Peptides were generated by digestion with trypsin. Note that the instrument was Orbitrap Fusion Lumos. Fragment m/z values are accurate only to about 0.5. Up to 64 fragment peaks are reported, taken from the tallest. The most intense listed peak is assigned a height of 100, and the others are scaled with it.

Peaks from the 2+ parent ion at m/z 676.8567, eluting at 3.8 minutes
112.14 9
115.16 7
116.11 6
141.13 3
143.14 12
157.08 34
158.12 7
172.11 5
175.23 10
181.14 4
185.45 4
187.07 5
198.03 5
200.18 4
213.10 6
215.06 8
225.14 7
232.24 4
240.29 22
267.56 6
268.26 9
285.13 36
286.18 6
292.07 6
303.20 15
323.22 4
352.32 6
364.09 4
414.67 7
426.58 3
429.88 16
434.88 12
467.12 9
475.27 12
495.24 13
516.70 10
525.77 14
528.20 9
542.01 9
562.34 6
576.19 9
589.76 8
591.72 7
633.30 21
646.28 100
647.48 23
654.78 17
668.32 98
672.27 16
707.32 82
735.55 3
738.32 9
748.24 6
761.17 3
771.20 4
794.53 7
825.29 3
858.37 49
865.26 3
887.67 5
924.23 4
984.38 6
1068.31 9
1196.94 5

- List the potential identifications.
  RQPLPDSGQAAGR
Confidence: very strong, 99%

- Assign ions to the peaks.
  y1-H2O at 157.08; y1 at 175.23; y2-NH3 at 215.06; y2 at 232.24; b2 at 285.13; y3 at 303.20; b3-H2O at 364.09; y9++ at 429.88; b4 at 495.24; b10++ or y11-H2O++ at 525.77; b12++ or y12-H2O++ at 589.76; y7 at 646.28; y7 isotope at 647.48; b6 at 707.32; y8 at 761.17; b7 at 794.53; y9 at 858.37

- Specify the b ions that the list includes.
  b2, b4, b6 and b7.